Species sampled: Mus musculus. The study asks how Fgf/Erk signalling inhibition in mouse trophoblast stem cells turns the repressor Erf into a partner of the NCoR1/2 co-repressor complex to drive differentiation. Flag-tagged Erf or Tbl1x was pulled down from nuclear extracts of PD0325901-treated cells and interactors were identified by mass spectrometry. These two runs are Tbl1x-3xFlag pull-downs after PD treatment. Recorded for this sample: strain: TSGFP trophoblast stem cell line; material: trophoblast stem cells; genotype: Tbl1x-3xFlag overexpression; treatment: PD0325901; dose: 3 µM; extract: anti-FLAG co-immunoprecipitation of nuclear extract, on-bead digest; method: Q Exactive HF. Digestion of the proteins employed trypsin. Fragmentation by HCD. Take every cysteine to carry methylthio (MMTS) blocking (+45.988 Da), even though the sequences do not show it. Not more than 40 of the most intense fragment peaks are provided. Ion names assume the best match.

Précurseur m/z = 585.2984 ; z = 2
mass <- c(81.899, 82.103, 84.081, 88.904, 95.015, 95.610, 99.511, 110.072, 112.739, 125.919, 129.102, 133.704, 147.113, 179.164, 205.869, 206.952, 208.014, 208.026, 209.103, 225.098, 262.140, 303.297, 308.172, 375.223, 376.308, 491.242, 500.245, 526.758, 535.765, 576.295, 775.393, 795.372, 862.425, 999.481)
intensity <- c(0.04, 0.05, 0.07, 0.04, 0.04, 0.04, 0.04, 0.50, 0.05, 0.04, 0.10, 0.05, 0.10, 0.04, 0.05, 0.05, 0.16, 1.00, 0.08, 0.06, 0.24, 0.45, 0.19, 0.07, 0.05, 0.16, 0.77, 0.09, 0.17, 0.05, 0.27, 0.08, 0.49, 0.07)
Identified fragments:
147.113 y1 +K
262.140 y2 +D
375.223 y3 +I
775.393 y7
862.425 y8 +S
999.481 y9 +H
500.245 y9++
535.765 y10++ +A
308.172 b3 +VAH
795.372 b8
129.102 y1-H2O
491.242 y9-H2O++
526.758 y10-H2O++
576.295 p-H2O++
209.103 internal AH
225.098 internal HS
84.081 immonium K-NH3
110.072 immonium H
What it could be: {"VAHSGSQQIDK": "near certain"}
Elemental formula: C48H80N16O18; Calculated monoisotopic mass: 1168.5836 Da; Intensity explained: 62%; Backbone bonds with an ion: 7 of 10; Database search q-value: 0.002; Protein: SCY1-like protein 2 (Scyl2, Q8CFE4); Protein's organism: Mus musculus; Order taken from the database: G5-Q8